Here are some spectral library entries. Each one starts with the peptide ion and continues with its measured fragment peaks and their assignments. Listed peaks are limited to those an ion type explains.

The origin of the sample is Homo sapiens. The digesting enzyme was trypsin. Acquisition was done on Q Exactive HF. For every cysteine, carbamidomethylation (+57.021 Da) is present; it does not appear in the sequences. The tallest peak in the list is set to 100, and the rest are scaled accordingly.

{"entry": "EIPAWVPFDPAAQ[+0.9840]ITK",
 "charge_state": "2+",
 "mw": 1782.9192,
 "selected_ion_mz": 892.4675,
 "peaks": {"120.081": [3, "immonium F"],"141.102": [10, "internal-PA-28"],"159.092": [38, "immonium W"],"169.097": [32, "internal-PA"],"197.128": [3, "internal-VP"],"215.139": [13, "a2"],"240.134": [5, "internal-PAA"],"243.134": [6, "b2"],"248.160": [3, "y2"],"258.124": [5, "internal-AW"],"258.160": [11, "internal-WV-28"],"286.155": [3, "internal-WV"],"322.176": [6, "b3-18"],"340.186": [3, "b3"],"355.176": [78, "internal-PAW"],"360.155": [11, "internal-PFD"],"361.244": [5, "y3"],"369.177": [14, "internal-PAAQ[+0.9840]"],"393.213": [6, "b4-18"],"454.243": [23, "internal-PAWV"],"482.261": [12, "internal-PAAQ[+0.9840]I"],"490.287": [6, "y4"],"528.246": [4, "internal-PFDPA"],"544.785": [4, "y10^2"],"551.298": [3, "internal-PAWVP"],"561.323": [6, "y5"],"569.306": [3, "a5"],"579.293": [3, "b5-18"],"597.300": [6, "b5"],"599.280": [6, "internal-PFDPAA"],"696.371": [5, "b6"],"729.413": [69, "y7"],"844.438": [8, "y8"],"991.508": [4, "y9"],"1070.548": [3, "y10-18"],"1088.562": [100, "y10"],"1187.629": [15, "y11"],"1373.709": [4, "y12"]}}
Confidence: secure, 99%

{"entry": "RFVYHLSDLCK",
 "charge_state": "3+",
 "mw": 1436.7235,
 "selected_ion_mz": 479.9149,
 "peaks": {"110.072": [100, "immonium H"],"120.081": [51, "immonium F"],"129.102": [43, "y1-18"],"130.086": [21, "y1-17"],"133.043": [19, "immonium C(cam)"],"136.076": [26, "immonium Y"],"147.113": [22, "y1"],"173.128": [27, "internal-LS-28"],"183.113": [3, "internal-LS-18"],"201.123": [21, "internal-LS"],"274.121": [3, "internal-LC"],"289.133": [4, "y2-18"],"307.143": [29, "y2"],"316.150": [14, "internal-LSD"],"352.186": [21, "b5^2"],"375.251": [8, "a3"],"403.245": [16, "b3"],"408.730": [7, "b6^2"],"420.229": [13, "y3"],"500.753": [6, "b8-18^2"],"509.759": [38, "b8^2"],"535.255": [3, "y4"],"538.314": [37, "a4"],"566.308": [78, "b4"],"622.285": [19, "y5"],"675.373": [11, "a5"],"703.368": [27, "b5"],"735.370": [15, "y6"],"1018.510": [9, "b8"]}}
Confidence: secure, 99%

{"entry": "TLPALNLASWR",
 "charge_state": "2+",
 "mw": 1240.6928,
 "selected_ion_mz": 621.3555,
 "peaks": {"159.092": [28, "immonium W"],"175.119": [20, "y1"],"187.144": [99, "a2"],"215.139": [22, "b2"],"282.181": [28, "internal-LPA"],"341.218": [38, "internal-LNL"],"396.224": [15, "internal-PALN"],"448.230": [22, "y3"],"514.288": [16, "y9^2"],"519.267": [45, "y4"],"632.352": [24, "y5"],"746.394": [64, "y6"],"859.478": [74, "y7"],"930.515": [53, "y8"],"1027.568": [100, "y9"]}}
Confidence: secure, 99%